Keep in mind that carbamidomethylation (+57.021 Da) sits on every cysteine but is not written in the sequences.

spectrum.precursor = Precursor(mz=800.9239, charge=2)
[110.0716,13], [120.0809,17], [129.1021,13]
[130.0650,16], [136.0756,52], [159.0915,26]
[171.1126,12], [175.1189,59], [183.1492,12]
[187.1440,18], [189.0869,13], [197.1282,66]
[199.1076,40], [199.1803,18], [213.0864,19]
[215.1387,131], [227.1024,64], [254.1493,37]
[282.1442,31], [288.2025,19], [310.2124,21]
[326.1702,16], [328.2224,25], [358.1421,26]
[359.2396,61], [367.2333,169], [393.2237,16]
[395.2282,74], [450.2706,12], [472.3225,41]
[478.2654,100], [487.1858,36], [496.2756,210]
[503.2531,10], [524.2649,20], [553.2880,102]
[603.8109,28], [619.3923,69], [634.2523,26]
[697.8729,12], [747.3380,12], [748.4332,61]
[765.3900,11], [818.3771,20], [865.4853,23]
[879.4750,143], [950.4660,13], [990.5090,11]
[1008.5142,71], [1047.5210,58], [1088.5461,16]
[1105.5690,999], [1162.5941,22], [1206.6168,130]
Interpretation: (pyro)-QGIITPEMEFIAIR [0.50]; else (pyro)-QGIITPEMEFIALR [0.50]
The I/L forms fit the peaks equally well.
Observed mass: 1599.833 Da
Ion assignments under the best match:
mz,ion
1105.5690,y9
496.2756,b5
367.2333,a4
879.4750,y7
215.1387,internal IT
1206.6168,y10
553.2880,y9²⁺
478.2654,b5-H2O
395.2282,b4
1008.5142,y8
619.3923,y5
197.1282,internal IT-H2O
227.1024,internal PE
748.4332,y6
359.2396,y3
175.1189,y1
472.3225,y4
199.1076,internal TP
254.1493,a3
487.1858,internal PEME
282.1442,b3
603.8109,y10²⁺
358.1421,internal PEM
634.2523,internal PEMEF
328.2224,internal IIT
310.2124,internal IIT-H2O
288.2025,y2
187.1440,internal IT-CO
120.0809,imm. F
1088.5461,y9-NH3
171.1126,internal GI
747.3380,internal PEMEFI
990.5090,y8-H2O

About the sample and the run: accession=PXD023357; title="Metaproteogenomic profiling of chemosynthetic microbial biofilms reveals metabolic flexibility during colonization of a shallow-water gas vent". Sample details: organism: microbial mat metagenome (Epsilon- and Gammaproteobacteria); material: filamentous microbial biofilm; setting: shallow-water marine gas vent, about 3 m depth; extract: total protein, Laemmli buffer and urea, in-gel trypsin digest; method: label-free nanoLC-MS/MS, C18, Q Exactive HF, data-dependent acquisition. The protein sample was treated with trypsin for digestion.